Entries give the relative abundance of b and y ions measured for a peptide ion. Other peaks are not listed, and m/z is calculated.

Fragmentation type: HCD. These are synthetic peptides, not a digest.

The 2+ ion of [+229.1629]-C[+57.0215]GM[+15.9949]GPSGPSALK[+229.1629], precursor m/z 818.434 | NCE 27
376.28;100 y1,
390.20;52 b1,
447.22;14 b2,
489.36;46 y2,
560.40;17 y3,
594.26;33 b3,
623.84;10 y11++,
651.28;24 b4,
801.50;49 y6,
835.36;18 b6,
892.39;21 b7,
985.59;23 y8,
1042.61;32 y9,
1147.51;13 b10,
1246.67;17 y11,
1260.59;27 b11

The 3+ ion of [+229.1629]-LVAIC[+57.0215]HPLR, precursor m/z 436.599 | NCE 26
175.12;14 y1,
261.66;16 y4++,
341.68;10 y5++,
343.25;8 b1,
385.26;100 y3,
398.22;4 y6++,
442.32;18 b2,
462.27;16 b6++,
483.27;3 y8++,
513.36;69 b3,
522.31;48 y4,
567.34;3 b8++,
626.44;57 b4,
682.35;44 y5,
786.47;60 b5,
866.47;4 y7

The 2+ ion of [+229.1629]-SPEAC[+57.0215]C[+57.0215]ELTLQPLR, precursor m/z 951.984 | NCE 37
175.12;55 y1,
288.20;6 y2,
317.20;100 b1,
385.26;39 y3,
513.31;16 y4,
543.30;31 b3,
614.33;18 b4,
626.40;15 y5,
727.45;14 y6,
774.37;27 b5,
793.89;8 y13++,
840.53;29 y7,
934.40;10 b6,
969.57;13 y8,
1063.44;32 b7,
1129.60;19 y9,
1176.52;12 b8,
1277.57;20 b9,
1289.63;21 y10,
1360.67;35 y11,
1390.65;8 b10,
1489.71;9 y12,
1518.71;10 b11,
1586.77;57 y13